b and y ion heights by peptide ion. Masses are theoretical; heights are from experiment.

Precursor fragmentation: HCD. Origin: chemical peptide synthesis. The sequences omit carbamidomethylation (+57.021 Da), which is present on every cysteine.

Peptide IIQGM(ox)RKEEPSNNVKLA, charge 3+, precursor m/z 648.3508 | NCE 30
#1 203.139 54 "y2"
#2 227.175 38 "b2"
#3 331.234 36 "y3"
#4 355.234 13 "b3"
#5 421.740 13 "y8²⁺"
#6 422.247 5 "b7²⁺"
#7 486.768 8 "b8²⁺"
#8 551.290 26 "b9²⁺"
#9 643.332 10 "b11²⁺"
#10 700.354 21 "b12²⁺"
#11 757.375 59 "b13²⁺"
#12 766.398 8 "y13²⁺"
#13 794.909 26 "y14²⁺"
#14 806.909 100 "b14²⁺"
#15 842.473 18 "y8"
#16 843.487 8 "b7"
#17 858.939 59 "y15²⁺"
#18 870.957 49 "b15²⁺"
#19 915.481 10 "y16²⁺"
#20 971.516 3 "y9"
#21 972.530 5 "b8"
#22 1101.572 10 "b9"

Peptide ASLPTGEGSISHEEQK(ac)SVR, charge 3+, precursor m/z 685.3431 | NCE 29
#1 159.076 5 "b2"
#2 175.119 4 "y1"
#3 272.160 2 "b3"
#4 361.219 3 "y3"
#5 527.767 3 "y8²⁺"
#6 531.325 2 "y4"
#7 571.283 5 "y9²⁺"
#8 627.826 3 "y10²⁺"
#9 659.383 3 "y5"
#10 671.341 2 "y11²⁺"
#11 699.852 12 "y12²⁺"
#12 764.374 4 "y13²⁺"
#13 788.426 6 "y6"
#14 792.884 31 "y14²⁺"
#15 843.408 33 "y15²⁺"
#16 891.935 100 "y16²⁺"
#17 917.469 7 "y7"
#18 948.477 4 "y17²⁺"
#19 1054.528 6 "y8"
#20 1141.560 9 "y9"
#21 1254.644 2 "y10"

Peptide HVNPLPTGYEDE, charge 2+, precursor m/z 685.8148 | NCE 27
#1 148.060 18 "y1"
#2 237.135 14 "b2"
#3 263.087 44 "y2"
#4 351.178 18 "b3"
#5 392.130 8 "y3"
#6 408.722 1 "b8²⁺"
#7 448.230 4 "b4"
#8 490.253 2 "b9²⁺"
#9 555.193 4 "y4"
#10 561.314 100 "b5"
#11 612.215 3 "y5"
#12 658.367 3 "b6"
#13 713.262 4 "y6"
#14 759.415 12 "b7"
#15 810.315 73 "y7"
#16 816.436 27 "b8"
#17 979.500 28 "b9"
#18 1020.452 3 "y9"
#19 1108.542 36 "b10"
#20 1223.569 10 "b11"

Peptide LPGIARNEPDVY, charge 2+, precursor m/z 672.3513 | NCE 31
#1 182.081 38 "y1"
#2 211.144 17 "b2"
#3 268.166 36 "b3"
#4 281.150 20 "y2"
#5 381.250 9 "b4"
#6 426.240 8 "b8²⁺"
#7 493.229 19 "y4"
#8 532.280 100 "b10²⁺"
#9 581.814 19 "b11²⁺"
#10 615.809 76 "y11²⁺"
#11 851.473 33 "b8"
#12 892.416 11 "y7"
#13 963.453 45 "y8"
#14 1063.553 65 "b10"
#15 1076.537 6 "y9"
#16 1133.559 58 "y10"
#17 1162.621 13 "b11"
#18 1230.611 21 "y11"